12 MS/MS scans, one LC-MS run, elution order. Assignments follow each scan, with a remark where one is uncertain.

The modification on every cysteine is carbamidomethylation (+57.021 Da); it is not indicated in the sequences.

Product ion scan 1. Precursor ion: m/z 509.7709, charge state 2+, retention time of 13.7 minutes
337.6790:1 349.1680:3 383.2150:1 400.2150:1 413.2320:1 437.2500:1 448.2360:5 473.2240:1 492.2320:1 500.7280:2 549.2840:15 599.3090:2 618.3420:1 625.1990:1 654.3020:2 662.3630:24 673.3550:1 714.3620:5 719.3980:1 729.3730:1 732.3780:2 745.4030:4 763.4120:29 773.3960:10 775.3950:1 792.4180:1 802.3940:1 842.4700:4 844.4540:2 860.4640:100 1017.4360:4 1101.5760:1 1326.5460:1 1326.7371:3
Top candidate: SAPTLTVSDK
Assignment confidence: very high
PTMs: none; Intensity explained: 77%; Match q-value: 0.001; Termini: one end was not made by the enzyme
Peak annotations: y3 = 349.17, internal PTLT = 413.23, y4 = 448.24, y5 = 549.28, y6 = 662.36, y7-H2O = 745.40, y7 = 763.41, y8 = 860.46

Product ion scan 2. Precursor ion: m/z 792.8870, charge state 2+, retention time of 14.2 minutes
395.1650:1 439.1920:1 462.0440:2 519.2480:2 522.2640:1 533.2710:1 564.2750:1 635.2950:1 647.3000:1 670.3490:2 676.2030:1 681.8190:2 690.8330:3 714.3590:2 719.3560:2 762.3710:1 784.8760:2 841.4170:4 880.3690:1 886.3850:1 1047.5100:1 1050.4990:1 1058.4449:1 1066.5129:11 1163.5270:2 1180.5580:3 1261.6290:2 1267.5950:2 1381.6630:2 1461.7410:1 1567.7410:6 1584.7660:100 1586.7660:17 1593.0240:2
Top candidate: FGLSNPQGNHGESIK
Assignment confidence: high
PTMs: none; Intensity explained: 71%; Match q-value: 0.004; Termini: one end was not made by the enzyme
Peak annotations: b5 = 519.25, y6 = 670.35, y13++ = 690.83, y14++ = 719.36, y8 = 841.42, y10 = 1066.51, y11-NH3 = 1163.53, y11 = 1180.56, y12 = 1267.60, prec = 1584.77

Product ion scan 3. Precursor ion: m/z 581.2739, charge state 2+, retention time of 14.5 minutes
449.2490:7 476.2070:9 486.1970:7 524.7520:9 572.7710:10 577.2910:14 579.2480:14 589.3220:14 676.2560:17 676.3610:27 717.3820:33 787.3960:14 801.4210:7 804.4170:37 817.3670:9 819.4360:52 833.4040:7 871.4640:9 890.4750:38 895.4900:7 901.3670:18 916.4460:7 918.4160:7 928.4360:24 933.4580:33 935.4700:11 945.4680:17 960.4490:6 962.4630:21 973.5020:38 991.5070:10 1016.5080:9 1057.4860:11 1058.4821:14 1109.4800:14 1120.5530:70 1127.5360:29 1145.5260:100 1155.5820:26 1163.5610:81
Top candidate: NNEQVEGFPK
Assignment confidence: high
PTMs: none; Intensity explained: 16%; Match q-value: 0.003; Termini: one end was not made by the enzyme
Peak annotations: y5 = 577.29, y6 = 676.36, y7-NH3 = 787.40, y7 = 804.42, b8-NH3 = 901.37, y8 = 933.46

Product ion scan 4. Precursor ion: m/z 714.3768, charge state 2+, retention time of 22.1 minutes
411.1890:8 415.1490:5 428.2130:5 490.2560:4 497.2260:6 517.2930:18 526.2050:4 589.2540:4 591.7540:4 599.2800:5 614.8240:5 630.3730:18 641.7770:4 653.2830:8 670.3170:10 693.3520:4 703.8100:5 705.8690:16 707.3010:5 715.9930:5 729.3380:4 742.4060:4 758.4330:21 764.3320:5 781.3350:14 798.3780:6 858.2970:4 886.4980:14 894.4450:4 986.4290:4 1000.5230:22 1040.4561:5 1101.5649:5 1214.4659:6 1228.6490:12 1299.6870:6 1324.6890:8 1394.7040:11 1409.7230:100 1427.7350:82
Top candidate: QADLNQQIEQIK
Assignment confidence: very high
PTMs: none; Intensity explained: 56%; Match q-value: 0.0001; Termini: one end was not made by the enzyme
Peak annotations: b4-NH3 = 411.19, b4 = 428.21, y4 = 517.29, y10++ = 614.82, y5 = 630.37, b6-NH3 = 653.28, b6 = 670.32, prec-NH3++ = 705.87, y6 = 758.43, b7-NH3 = 781.34, b7 = 798.38, y7 = 886.50, b8-NH3 = 894.45, y8 = 1000.52, y10 = 1228.65, y11 = 1299.69, prec = 1427.74

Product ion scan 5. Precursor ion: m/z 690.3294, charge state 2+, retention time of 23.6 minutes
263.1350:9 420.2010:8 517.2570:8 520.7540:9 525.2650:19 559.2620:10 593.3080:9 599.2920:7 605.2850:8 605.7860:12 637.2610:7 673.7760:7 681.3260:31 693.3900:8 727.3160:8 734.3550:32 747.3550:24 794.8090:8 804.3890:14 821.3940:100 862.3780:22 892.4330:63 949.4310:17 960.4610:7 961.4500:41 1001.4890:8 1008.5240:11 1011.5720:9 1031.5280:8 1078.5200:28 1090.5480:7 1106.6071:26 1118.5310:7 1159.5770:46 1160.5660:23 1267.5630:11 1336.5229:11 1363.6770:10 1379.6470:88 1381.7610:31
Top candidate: LGMWASGTTNVDK
Assignment confidence: very high
PTMs: none; Intensity explained: 47%; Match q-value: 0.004; Termini: one end was not made by the enzyme
Peak annotations: b5 = 559.26, y11++ = 605.29, prec-H2O++ = 681.33, y7 = 734.36, y8-NH3 = 804.39, y8 = 821.39, y9 = 892.43, y10 = 1078.52, b11 = 1118.53, prec = 1379.65

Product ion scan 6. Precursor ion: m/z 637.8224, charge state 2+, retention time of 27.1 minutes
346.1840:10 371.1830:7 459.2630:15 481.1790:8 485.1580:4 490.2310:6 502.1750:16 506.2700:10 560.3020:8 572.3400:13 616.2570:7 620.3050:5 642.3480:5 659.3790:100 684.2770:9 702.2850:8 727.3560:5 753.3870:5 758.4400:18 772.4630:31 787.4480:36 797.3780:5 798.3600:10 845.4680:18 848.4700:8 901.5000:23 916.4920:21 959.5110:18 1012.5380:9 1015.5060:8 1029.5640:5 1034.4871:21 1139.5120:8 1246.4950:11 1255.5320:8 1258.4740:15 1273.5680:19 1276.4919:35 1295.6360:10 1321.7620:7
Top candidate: DEQELSIIGNR picked at isotope +1
Assignment confidence: very high
PTMs: none; Intensity explained: 45%; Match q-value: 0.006
Peak annotations: y3 = 346.18, y4 = 459.26, b4 = 502.18, y9-H2O++ = 506.27, y5 = 572.34, y6-NH3 = 642.35, y6 = 659.38, b6-H2O = 684.28, b6 = 702.29, y7 = 772.46, b7-NH3 = 798.36, y8 = 901.50, y9-NH3 = 1012.54, y9 = 1029.56

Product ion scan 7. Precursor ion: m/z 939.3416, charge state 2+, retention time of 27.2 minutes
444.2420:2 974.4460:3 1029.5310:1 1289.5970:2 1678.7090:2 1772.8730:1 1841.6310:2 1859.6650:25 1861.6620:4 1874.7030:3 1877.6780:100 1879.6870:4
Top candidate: EALNEAMAEEMESNEK with an iron(III) ion in place of three protons (+52.911 Da); the site is not settled
Assignment confidence: very low
Peak annotations: y15-NH3 = 1678.71, prec = 1877.68

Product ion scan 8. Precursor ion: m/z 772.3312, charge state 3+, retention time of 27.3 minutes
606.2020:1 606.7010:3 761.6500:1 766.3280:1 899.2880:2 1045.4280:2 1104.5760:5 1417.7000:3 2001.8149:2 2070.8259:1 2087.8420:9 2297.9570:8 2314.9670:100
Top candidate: NLSGESEQPTDPSLTESLTEK, carrying an iron(III) ion in place of three protons (+52.911 Da) at an undetermined site
Assignment confidence: low
Peak annotations: prec-H2O+++ = 766.33, y10 = 1104.58, y13 = 1417.70, y19-NH3 = 2070.83, y19 = 2087.84, prec = 2314.97

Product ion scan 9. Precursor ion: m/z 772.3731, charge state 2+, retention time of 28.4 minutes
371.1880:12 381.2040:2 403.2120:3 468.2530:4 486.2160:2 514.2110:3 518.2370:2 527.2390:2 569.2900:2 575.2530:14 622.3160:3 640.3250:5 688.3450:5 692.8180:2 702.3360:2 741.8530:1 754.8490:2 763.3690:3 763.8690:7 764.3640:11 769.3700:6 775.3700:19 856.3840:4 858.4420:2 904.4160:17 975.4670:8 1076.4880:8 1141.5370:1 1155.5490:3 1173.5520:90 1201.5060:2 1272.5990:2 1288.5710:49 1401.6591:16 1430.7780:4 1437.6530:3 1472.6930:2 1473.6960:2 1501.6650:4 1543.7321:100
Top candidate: AAIDPTAESLGDMPR
Assignment confidence: very high
PTMs: none; Intensity explained: 93%; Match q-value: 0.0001; Termini: one end was not made by the enzyme
Peak annotations: b4 = 371.19, y3 = 403.21, b5 = 468.25, internal PTAES = 486.22, y4 = 518.24, b6 = 569.29, y5 = 575.25, b7-H2O = 622.32, b7 = 640.33, y6 = 688.35, y13-NH3++ = 692.82, prec-H2O++ = 763.37, prec-NH3++ = 763.87, prec-NH3++ 13C = 764.36, b8 = 769.37, y7 = 775.37, y8 = 904.42, y9 = 975.47, y10 = 1076.49, b12 = 1141.54, y11-H2O = 1155.55, y11 = 1173.55, b13 = 1272.60, y12 = 1288.57, y13 = 1401.66, y14 = 1472.69, y14 13C = 1473.70, prec = 1543.73

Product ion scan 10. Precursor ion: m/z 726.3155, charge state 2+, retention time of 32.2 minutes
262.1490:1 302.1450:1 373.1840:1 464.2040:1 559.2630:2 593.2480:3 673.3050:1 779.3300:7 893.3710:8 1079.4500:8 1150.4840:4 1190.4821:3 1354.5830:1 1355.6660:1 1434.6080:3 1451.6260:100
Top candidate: PGFAWNWESDSR
Assignment confidence: very high
PTMs: none; Intensity explained: 97%; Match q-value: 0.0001
Peak annotations: y2 = 262.15, b3 = 302.15, b4 = 373.18, y4 = 464.20, b5 = 559.26, y5 = 593.25, b6 = 673.31, y6 = 779.33, y7 = 893.37, y8 = 1079.45, y9 = 1150.48, b10 = 1190.48, y11 = 1354.58, prec = 1451.63

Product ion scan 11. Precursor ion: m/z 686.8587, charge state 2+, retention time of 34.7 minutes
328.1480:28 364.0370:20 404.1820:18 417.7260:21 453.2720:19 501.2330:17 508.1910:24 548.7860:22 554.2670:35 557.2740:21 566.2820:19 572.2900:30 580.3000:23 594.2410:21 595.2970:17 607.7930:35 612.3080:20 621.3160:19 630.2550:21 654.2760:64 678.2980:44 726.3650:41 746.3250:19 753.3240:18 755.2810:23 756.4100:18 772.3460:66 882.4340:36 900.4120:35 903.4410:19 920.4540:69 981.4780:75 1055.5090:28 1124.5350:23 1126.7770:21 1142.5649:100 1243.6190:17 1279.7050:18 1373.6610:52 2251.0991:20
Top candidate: LEPLPETSTSSVL
Assignment confidence: moderate
Peak annotations: b4 = 453.27, y9 = 920.45, b10 = 1055.51, b11-H2O = 1124.54, b11 = 1142.56

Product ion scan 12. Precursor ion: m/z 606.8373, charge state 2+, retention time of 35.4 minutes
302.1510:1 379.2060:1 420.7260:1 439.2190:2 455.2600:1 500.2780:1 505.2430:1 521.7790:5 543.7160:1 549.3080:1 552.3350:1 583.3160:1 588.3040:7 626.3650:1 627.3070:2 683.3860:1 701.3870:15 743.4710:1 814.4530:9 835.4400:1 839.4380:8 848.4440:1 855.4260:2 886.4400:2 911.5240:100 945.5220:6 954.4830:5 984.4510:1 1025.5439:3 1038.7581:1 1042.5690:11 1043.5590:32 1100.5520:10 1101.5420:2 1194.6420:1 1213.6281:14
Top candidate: AVMPLLDLGQR
Assignment confidence: moderate
Peak annotations: b3 = 302.15, internal PLLDL = 552.34, y5 = 588.30, y6 = 701.39, y8 = 911.52, y9-NH3 = 1025.54, y9 = 1042.57

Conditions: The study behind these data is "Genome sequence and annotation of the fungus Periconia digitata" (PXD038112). The biological material was derived from Periconia digitata. Digestion enzyme: trypsin. Tandem mass spectra were obtained on timsTOF Pro.